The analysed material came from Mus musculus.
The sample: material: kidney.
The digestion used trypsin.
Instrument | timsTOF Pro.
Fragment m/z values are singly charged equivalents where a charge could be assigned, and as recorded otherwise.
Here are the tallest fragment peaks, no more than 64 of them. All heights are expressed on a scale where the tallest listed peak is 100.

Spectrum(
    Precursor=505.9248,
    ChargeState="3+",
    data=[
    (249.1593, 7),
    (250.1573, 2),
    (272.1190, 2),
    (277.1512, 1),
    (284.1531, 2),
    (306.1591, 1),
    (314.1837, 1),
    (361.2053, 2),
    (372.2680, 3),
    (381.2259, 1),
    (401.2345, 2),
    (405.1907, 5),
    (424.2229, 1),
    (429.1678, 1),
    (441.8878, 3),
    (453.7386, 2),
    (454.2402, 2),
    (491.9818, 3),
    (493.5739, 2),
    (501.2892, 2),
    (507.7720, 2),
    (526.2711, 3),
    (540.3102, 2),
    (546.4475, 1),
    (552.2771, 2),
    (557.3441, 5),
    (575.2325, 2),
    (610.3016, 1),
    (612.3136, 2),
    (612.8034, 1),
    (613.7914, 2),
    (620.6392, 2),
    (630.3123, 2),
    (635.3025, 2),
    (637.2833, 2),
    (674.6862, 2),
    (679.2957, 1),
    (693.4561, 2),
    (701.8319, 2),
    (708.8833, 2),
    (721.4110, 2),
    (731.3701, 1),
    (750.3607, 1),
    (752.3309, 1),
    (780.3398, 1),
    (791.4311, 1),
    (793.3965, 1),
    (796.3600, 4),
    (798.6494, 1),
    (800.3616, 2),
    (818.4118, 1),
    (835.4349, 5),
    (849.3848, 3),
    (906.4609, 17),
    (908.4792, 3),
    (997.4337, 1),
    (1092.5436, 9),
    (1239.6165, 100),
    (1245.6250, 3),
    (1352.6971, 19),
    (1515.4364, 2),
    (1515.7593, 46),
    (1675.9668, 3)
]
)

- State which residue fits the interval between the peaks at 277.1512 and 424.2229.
  The observed gap, 147.0717, agrees with the residue mass of phenylalanine (F), 147.0684.

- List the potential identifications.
  YLFWADYGQKPK 99%

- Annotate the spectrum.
  - y10+, 1239.6165
- precursor+, 1515.7593
- y11+, 1352.6971
- y8+, 906.4609
- y9+, 1092.5436
- a2+, 249.1593
- y7+, 835.4349
- y5+, 557.3441
- int(FWA), 405.1907
- b6+, 796.3600
- y8++ isotope, 454.2402
- y8++, 453.7386
- y5-NH3+, 540.3102
- b3+, 424.2229
- int(GQK), 314.1837
- b4+, 610.3016
- b2+, 277.1512
- y7-NH3+, 818.4118

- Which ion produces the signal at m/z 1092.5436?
  It is y9+ at m/z 1092.5436: the last 9 residues (WADYGQKPK), charge 1+.

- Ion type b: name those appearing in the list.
  b2, b3, b4 and b6.

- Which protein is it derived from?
  Low-density lipoprotein receptor-related protein 2 (Lrp2, A2ARV4), residues 2204 to 2215.